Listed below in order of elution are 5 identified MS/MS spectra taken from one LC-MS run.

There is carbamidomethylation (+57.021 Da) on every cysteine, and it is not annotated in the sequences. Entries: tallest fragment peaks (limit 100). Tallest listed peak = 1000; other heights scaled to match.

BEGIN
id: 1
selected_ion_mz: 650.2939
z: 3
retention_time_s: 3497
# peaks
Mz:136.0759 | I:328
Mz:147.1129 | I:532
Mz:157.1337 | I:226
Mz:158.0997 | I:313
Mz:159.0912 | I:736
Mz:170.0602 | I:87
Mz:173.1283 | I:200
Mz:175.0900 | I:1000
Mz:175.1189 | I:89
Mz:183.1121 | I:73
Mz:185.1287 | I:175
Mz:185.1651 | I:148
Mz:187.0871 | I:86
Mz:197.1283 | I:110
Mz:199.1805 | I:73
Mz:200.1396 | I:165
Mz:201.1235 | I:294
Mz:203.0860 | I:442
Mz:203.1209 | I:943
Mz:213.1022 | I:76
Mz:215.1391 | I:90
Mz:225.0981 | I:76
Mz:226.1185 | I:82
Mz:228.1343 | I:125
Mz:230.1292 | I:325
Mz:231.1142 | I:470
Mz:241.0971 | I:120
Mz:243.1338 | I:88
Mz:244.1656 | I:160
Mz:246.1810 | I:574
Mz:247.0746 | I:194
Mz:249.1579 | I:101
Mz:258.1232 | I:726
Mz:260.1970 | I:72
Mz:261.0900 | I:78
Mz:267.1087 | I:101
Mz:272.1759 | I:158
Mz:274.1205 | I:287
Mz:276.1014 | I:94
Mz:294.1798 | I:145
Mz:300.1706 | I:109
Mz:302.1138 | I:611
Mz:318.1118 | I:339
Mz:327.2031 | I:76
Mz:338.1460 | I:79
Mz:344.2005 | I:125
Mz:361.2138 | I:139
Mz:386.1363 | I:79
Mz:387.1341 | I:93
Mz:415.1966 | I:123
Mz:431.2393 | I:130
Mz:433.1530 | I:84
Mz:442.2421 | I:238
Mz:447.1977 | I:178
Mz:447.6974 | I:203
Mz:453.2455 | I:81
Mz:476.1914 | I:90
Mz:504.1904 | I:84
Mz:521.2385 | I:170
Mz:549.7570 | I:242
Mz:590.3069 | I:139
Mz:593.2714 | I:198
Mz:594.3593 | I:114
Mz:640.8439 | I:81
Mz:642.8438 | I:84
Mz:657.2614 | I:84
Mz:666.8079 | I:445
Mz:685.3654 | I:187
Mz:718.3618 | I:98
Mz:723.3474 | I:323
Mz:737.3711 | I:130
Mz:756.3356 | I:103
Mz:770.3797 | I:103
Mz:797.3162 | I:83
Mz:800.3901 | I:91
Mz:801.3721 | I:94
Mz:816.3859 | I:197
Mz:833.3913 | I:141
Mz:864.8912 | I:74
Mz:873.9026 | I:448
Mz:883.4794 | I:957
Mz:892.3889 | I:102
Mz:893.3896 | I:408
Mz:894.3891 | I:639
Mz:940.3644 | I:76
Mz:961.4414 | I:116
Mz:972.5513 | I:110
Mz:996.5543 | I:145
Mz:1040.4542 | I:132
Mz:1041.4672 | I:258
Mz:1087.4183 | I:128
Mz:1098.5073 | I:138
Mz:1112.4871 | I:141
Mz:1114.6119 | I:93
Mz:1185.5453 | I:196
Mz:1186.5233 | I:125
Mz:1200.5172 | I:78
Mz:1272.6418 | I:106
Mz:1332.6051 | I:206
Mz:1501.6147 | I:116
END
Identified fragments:
147.1129	y1
246.1810	y2
718.3618	y6
833.3913	y7
961.4414	y8
1098.5073	y9
549.7570	y9²⁺
1185.5453	y10
593.2714	y10²⁺
1332.6051	y11
666.8079	y11²⁺
723.3474	y12²⁺
816.3859	y13²⁺
873.9026	y14²⁺
203.0860	b2
318.1118	b3
504.1904	b4
864.8912	y14-H2O²⁺
175.0900	a2
415.1966	int DWI
433.1530	int MDW
159.0912	imm. W
Potential peptides:
* AMDWIFSHQDELDDVK, almost certain
Modifications: none
Bond coverage: 11 of 15

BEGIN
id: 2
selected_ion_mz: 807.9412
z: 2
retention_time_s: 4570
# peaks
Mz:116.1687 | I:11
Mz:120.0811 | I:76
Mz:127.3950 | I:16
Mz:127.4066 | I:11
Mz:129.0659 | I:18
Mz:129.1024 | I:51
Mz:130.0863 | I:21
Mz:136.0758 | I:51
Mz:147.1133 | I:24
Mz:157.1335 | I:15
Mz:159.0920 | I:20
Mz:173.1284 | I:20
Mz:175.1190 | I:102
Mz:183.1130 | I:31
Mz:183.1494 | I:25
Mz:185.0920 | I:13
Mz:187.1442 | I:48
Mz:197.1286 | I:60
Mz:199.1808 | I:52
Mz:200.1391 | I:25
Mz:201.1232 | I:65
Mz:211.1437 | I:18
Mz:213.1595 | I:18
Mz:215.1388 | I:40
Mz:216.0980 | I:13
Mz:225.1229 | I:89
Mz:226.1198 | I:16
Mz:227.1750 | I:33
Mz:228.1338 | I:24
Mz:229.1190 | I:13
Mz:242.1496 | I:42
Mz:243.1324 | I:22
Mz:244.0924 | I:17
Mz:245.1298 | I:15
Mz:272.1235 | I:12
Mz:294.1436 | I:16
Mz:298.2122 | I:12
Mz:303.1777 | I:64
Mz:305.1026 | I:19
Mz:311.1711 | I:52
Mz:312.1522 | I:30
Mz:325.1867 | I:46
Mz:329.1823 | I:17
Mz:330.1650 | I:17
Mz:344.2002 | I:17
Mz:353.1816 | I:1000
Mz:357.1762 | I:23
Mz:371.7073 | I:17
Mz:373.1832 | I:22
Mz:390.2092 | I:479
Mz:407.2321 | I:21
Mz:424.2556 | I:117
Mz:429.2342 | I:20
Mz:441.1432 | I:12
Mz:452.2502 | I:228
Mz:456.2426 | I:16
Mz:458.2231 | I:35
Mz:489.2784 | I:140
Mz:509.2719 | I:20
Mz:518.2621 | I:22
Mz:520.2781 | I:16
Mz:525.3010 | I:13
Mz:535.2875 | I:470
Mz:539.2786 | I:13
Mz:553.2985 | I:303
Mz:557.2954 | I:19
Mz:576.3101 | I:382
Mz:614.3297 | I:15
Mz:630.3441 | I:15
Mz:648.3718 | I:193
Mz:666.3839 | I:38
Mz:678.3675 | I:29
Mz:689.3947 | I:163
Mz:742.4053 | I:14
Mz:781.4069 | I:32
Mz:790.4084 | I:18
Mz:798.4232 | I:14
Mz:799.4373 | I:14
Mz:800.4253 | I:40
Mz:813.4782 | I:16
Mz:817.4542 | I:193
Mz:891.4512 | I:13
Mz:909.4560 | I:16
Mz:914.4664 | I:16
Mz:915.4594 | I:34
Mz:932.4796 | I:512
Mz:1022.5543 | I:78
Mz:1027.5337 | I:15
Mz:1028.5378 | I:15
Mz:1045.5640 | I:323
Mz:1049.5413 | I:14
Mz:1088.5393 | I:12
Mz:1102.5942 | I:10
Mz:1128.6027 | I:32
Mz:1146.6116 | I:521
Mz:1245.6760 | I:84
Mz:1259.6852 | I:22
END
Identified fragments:
175.1190	y1
303.1777	y2
390.2092	y3
489.2784	y4
576.3101	y5
689.3947	y6
817.4542	y7
932.4796	y8
1045.5640	y9
1146.6116	y10
1245.6760	y11
242.1496	b2
373.1832	y3-NH3
800.4253	y7-NH3
914.4664	y8-H2O
915.4594	y8-NH3
1028.5378	y9-NH3
1128.6027	y10-H2O
678.3675	y12-H2O²⁺
225.1229	b2-NH3
353.1816	b3-NH3
452.2502	b4-NH3
553.2985	b5-NH3
666.3839	b6-NH3
781.4069	b7-NH3
1022.5543	b9-NH3
799.4373	prec-NH3²⁺
173.1284	int VT-CO
183.1130	int VT-H2O
187.1442	int TL-CO
197.1286	int TL-H2O
200.1391	int QV-CO
201.1232	int VT
215.1388	int TL
216.0980	int SQ
228.1338	int QV
229.1190	int LD
244.0924	int DQ
311.1711	int QVT-H2O
329.1823	int QVT
330.1650	int TLD
357.1762	int LDQ
429.2342	int VTLD
458.2231	int TLDQ
Potential peptides:
* QLQVTLDQLSVSQR, almost certain
Modifications: none
Bond coverage: 12 of 13

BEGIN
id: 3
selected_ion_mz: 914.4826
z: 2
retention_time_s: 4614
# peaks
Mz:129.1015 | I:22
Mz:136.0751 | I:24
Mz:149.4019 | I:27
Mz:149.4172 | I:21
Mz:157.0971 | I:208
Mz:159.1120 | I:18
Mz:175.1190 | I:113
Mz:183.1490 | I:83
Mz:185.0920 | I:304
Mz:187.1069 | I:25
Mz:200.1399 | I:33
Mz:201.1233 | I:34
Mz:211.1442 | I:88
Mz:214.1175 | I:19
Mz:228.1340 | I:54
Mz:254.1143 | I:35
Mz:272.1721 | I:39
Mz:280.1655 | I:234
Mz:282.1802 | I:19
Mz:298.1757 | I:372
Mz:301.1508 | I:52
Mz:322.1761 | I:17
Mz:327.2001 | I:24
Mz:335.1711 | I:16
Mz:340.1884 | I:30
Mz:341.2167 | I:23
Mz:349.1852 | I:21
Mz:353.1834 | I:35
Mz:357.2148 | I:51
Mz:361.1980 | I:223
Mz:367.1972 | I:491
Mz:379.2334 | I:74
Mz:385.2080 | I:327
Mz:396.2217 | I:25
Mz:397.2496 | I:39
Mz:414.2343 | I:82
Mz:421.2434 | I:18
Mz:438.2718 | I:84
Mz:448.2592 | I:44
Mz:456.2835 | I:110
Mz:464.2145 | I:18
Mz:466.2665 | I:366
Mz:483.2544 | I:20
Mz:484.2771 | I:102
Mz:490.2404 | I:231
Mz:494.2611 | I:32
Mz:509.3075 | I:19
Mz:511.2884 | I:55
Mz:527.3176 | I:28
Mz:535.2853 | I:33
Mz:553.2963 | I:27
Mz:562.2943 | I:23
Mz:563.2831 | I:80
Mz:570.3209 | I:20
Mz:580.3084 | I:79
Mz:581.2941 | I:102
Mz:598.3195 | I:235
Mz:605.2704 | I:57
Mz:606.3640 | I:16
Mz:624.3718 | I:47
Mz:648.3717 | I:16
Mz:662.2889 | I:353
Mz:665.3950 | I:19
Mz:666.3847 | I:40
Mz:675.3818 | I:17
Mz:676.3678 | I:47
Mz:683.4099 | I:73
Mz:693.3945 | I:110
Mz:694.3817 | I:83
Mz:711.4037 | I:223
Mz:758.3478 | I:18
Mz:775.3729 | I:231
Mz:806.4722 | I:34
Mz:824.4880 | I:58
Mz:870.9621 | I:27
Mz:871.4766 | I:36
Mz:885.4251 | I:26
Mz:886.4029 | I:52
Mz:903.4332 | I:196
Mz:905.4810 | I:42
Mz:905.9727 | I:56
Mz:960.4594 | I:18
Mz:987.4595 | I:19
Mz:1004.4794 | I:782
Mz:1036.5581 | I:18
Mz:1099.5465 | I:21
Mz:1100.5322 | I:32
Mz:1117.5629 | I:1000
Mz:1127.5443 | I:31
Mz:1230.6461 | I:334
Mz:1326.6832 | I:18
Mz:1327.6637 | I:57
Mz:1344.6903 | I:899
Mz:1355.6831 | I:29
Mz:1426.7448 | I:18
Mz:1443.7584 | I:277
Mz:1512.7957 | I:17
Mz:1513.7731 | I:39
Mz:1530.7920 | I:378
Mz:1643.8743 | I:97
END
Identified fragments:
175.1190	y1
361.1980	y2
490.2404	y3
605.2704	y4
662.2889	y5
775.3729	y6
903.4332	y7
1004.4794	y8
1117.5629	y9
1230.6461	y10
1344.6903	y11
1443.7584	y12
1530.7920	y13
1643.8743	y14
870.9621	y15²⁺
185.0920	b2
298.1757	b3
385.2080	b4
484.2771	b5
598.3195	b6
711.4037	b7
824.4880	b8
758.3478	y6-NH3
885.4251	y7-H2O
886.4029	y7-NH3
987.4595	y8-NH3
1099.5465	y9-H2O
1100.5322	y9-NH3
1326.6832	y11-H2O
1327.6637	y11-NH3
1426.7448	y12-NH3
1513.7731	y13-NH3
280.1655	b3-H2O
367.1972	b4-H2O
466.2665	b5-H2O
580.3084	b6-H2O
581.2941	b6-NH3
693.3945	b7-H2O
694.3817	b7-NH3
806.4722	b8-H2O
1036.5581	b10-NH3
157.0971	a2
357.2148	a4
456.2835	a5
570.3209	a6
683.4099	a7
905.4810	prec-H2O²⁺
905.9727	prec-NH3²⁺
159.1120	int SV-CO
183.1490	int PL-CO
187.1069	int SV
200.1399	int NI-CO
201.1233	int LS
211.1442	int PL
214.1175	int VN
228.1340	int NI
301.1508	int SVN
327.2001	int VNI
341.2167	int NII
414.2343	int LSVN
511.2884	int PLSVN
624.3718	int PLSVNI
Potential peptides:
* SPLSVNIITQLGDEWR, almost certain
Modifications: none
Bond coverage: 15 of 15

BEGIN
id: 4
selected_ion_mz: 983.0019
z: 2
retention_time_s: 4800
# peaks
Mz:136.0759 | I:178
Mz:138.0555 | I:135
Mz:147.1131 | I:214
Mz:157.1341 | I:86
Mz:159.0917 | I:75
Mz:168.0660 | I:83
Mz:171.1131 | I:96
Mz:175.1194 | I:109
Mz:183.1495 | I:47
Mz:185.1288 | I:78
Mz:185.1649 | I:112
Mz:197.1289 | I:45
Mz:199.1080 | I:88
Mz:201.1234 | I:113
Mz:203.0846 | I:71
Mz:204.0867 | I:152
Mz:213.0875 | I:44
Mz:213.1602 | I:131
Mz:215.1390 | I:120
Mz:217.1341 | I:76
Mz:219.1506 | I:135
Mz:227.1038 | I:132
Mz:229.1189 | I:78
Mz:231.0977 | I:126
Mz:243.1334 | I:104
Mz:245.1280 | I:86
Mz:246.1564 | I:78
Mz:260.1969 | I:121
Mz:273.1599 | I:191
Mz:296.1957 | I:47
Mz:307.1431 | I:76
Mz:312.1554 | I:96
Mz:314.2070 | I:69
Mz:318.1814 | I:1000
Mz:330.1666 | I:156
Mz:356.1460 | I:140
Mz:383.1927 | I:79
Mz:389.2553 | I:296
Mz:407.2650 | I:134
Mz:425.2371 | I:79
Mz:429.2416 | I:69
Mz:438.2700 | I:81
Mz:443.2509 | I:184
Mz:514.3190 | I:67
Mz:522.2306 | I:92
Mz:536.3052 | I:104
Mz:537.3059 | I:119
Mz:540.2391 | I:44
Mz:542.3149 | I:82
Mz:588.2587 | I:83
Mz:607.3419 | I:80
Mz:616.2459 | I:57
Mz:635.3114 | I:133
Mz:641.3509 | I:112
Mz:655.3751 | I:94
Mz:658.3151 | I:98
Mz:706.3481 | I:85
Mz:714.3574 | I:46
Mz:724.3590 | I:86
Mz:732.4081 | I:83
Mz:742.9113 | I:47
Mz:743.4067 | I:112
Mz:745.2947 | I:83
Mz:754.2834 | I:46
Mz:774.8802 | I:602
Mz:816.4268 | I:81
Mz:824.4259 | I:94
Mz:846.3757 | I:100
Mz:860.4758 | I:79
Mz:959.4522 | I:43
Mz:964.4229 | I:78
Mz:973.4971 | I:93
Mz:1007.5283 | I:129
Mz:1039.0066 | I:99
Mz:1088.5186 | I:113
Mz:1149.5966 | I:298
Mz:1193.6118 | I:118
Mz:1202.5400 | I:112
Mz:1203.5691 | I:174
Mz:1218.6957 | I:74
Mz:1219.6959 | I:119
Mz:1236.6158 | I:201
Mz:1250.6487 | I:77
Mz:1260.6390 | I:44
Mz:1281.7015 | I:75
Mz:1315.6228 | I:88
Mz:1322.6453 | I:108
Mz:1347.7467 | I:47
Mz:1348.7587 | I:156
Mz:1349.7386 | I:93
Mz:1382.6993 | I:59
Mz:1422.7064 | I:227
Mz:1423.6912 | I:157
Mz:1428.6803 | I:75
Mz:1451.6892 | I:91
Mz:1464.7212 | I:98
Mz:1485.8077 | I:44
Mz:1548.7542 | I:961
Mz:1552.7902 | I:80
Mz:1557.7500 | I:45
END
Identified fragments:
147.1131	y1
438.2700	y3
732.4081	y5
860.4758	y6
1007.5283	y7
1193.6118	y8
1322.6453	y9
1451.6892	y10
1548.7542	y11
774.8802	y11²⁺
824.4259	y12²⁺
171.1131	b2
318.1814	b3
356.1460	int PEE
136.0759	imm. Y
159.0917	imm. W
Potential peptides:
* LGFVPEEWFQFFYKK, almost certain
Modifications: none
Bond coverage: 11 of 14

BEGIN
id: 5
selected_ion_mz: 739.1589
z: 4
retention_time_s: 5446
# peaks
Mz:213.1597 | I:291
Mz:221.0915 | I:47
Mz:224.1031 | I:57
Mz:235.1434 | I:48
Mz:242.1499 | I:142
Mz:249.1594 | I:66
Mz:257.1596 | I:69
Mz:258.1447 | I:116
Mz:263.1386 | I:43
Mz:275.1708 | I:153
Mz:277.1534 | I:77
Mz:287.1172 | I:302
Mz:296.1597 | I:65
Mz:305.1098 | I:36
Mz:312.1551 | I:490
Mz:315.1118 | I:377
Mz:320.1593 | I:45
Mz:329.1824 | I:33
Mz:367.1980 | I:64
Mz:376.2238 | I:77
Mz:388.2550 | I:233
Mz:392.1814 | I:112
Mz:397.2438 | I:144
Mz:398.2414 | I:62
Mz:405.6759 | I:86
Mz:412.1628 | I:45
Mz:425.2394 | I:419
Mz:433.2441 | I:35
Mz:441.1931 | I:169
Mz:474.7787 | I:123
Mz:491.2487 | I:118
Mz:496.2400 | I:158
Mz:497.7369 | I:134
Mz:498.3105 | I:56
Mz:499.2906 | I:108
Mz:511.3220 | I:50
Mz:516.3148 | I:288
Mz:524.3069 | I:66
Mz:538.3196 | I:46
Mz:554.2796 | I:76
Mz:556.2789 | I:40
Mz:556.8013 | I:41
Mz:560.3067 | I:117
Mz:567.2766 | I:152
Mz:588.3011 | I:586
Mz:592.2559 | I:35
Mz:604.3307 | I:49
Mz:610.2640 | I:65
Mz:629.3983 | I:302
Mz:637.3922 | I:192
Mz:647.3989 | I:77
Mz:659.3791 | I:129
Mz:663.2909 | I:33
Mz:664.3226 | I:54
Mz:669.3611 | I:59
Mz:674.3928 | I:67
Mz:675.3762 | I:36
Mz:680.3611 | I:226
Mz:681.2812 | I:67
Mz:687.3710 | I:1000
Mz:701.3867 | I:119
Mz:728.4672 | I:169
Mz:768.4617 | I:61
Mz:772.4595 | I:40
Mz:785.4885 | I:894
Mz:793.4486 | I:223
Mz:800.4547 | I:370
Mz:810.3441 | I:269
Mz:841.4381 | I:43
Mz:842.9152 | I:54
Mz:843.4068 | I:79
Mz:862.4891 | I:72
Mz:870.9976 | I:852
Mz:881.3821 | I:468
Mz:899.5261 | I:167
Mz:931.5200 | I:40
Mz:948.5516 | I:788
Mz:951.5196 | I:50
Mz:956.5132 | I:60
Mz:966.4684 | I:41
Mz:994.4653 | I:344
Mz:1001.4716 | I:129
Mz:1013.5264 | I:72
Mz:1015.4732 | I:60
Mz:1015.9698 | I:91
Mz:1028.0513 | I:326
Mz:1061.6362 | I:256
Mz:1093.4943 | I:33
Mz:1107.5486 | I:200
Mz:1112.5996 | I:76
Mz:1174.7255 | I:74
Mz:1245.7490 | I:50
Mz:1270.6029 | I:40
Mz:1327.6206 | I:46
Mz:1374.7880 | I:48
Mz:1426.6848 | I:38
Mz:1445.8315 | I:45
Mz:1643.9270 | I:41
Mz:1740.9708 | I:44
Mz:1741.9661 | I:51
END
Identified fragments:
275.1708	y2
388.2550	y3
516.3148	y4
629.3983	y5
728.4672	y6
785.4885	y7
948.5516	y8
474.7787	y8²⁺
1061.6362	y9
1174.7255	y10
1245.7490	y11
1374.7880	y12
1445.8315	y13
1643.9270	y15
870.9976	y16²⁺
1028.0513	y19²⁺
213.1597	b2
524.3069	b5
637.3922	b6
800.4547	b7
899.5261	b8
257.1596	y2-H2O
258.1447	y2-NH3
499.2906	y4-NH3
768.4617	y7-NH3
931.5200	y8-NH3
862.4891	y16-NH3²⁺
772.4595	a7
221.0915	int YG
235.1434	int YV-CO
242.1499	int LQ
249.1594	int IY-CO
263.1386	int YV
277.1534	int IY
296.1597	int PPT
312.1551	int PVD
315.1118	int PGC
320.1593	int YGV
367.1980	int PPTA
376.2238	int IYV
392.1814	int DIY
398.2414	int GVLQ
412.1628	int PGCP
425.2394	int PVDI
433.2441	int LYGV
491.2487	int VDIY
496.2400	int PPTAE
567.2766	int PPTAEA
588.3011	int PVDIY
610.2640	int PGCPPT
687.3710	int PVDIYV
Potential peptides:
* IVPVDIYVPGCPPTAEALLYGVLQLQK, almost certain
Modifications: only the fixed ones
Bond coverage: 19 of 26

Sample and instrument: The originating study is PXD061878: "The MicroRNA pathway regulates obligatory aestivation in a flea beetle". Sample organism: Psylliodes chrysocephalus. Conditions of this sample: material: whole body, adult females (pool of 4). Protease for the digest: trypsin. Fragmentation by HCD; spectra measured on Q Exactive.